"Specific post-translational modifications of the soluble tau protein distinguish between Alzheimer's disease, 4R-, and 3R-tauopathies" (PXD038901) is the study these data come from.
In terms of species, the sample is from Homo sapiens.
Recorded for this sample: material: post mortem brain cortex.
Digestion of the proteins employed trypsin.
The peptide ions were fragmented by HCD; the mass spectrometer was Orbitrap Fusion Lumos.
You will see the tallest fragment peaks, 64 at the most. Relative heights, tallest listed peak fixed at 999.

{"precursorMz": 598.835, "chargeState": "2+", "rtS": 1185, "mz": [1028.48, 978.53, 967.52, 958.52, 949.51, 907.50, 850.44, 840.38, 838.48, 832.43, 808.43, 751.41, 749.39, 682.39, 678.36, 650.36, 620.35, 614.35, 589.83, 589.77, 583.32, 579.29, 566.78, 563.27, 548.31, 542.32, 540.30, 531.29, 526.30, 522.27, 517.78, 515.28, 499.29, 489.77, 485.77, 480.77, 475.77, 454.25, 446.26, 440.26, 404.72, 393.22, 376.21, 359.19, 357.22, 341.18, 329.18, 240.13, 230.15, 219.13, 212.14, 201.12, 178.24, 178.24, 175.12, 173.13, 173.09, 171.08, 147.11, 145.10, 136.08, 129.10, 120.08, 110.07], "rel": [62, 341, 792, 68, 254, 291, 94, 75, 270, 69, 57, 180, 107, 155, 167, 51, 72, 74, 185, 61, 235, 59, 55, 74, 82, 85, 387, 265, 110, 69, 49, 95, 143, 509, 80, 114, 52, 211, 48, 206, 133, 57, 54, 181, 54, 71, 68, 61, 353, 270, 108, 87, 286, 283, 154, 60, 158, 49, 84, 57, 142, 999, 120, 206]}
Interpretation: TKEGVVHGVATV, near certain, 99%
Modified residues: none; Molecular formula: C52H89N15O17; Theoretical neutral mass: 1195.6561 Da; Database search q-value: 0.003; Protein: Alpha-synuclein (SNCA, P37840); Taxon: Homo sapiens; Precursor neutral mass: 1195.655 Da; Specificity: one end was not made by the enzyme
Fragment ions: y_10 at 967.52; b_10++ at 489.77; b_11++ at 540.30; b_2 at 230.15; b_10 at 978.53; b_9 at 907.50; y_2 at 219.13; y_9 at 838.48; b_11-H2O++ at 531.29; y_10-H2O at 949.51; y_6 at 583.32; b_9++ at 454.25; Imm-H at 110.07; precursor-H2O++ at 589.83; b_3 at 359.19; b_7 at 751.41; AT internal at 173.09; y_7 at 682.39; b_8++ at 404.72; b_10-H2O++ at 480.77; b_2-H2O at 212.14; b_5 at 515.28; y_2-H2O at 201.12; y_11++ at 548.31; b_6 at 614.35; b_3-H2O at 341.18; GVAT internal at 329.18; b_8 at 808.43; GVVH internal at 393.22; AT-CO internal at 145.10; b_7++ at 376.21; y_5 at 446.26